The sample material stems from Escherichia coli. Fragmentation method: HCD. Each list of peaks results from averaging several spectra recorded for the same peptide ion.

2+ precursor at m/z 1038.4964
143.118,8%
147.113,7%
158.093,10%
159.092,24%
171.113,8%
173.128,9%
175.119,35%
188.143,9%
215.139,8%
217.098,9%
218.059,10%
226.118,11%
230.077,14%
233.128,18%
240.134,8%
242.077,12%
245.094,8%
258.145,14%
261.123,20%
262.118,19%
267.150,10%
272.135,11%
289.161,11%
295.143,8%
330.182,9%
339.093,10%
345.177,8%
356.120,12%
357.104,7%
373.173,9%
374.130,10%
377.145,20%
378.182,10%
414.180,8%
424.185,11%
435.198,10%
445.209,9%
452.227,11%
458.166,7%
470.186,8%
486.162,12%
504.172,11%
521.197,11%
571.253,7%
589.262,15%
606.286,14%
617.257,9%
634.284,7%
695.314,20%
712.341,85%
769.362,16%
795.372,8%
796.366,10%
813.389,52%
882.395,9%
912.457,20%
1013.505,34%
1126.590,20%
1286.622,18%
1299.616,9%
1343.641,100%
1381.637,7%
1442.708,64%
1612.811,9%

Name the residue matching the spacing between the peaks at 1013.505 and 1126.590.
Between the peaks lies a gap of 113.085, matching leucine or isoleucine (L/I), for which the residue mass is 113.084.

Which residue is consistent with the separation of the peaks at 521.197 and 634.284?
The gap comes to 113.087. The residue that fits is leucine or isoleucine (L/I), residue mass 113.084.

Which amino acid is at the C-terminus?
The residue is arginine (R).

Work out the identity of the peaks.
175.119 -> y1 +R, 289.161 -> y2 +N, 452.227 -> y3 +Y, 712.341 -> y5 +PY, 813.389 -> y6 +T, 912.457 -> y7 +V, 1013.505 -> y8 +T, 1126.590 -> y9 +L, 1286.622 -> y10 +C[+57.0215], 1343.641 -> y11 +G, 1442.708 -> y12 +V, 1612.811 -> y14 +GI, 262.118 -> b2 +FN, 377.145 -> b3 +D, 521.197 -> b5 +SG, 634.284 -> b6 +I, 158.093 -> y1-NH3, 272.135 -> y2-NH3, 435.198 -> y3-NH3, 695.314 -> y5-NH3, 795.372 -> y6-H2O, 796.366 -> y6-NH3, 245.094 -> b2-NH3, 504.172 -> b5-NH3, 617.257 -> b6-NH3, 606.286 -> a6, 143.118 -> int(GI-CO), 171.113 -> int(GI), 215.139 -> int(LT), 218.059 -> int(GC[+57.0215]), 230.077 -> int(ND), 233.128 -> int(PY-CO), 240.134 -> int(SGI-H2O), 258.145 -> int(SGI), 261.123 -> int(PY), 373.173 -> int(DSGI), 374.130 -> int(NDSG), 424.185 -> int(PYY)

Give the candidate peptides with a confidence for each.
FNDSGIVGC[+57.0215]LTVTPYYNR
ID confidence: near certain
Also possible: none

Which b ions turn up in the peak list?
b2, b3, b5 and b6.

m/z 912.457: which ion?
Peak at m/z 912.457, assigned y7: the last 7 residues (VTPYYNR), charge 1+.

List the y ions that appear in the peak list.
y1, y2, y3, y5, y6, y7, y8, y9, y10, y11, y12 and y14.

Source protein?
4-hydroxy-tetrahydrodipicolinate synthase (dapA, P0A6L2), residues 92 to 109.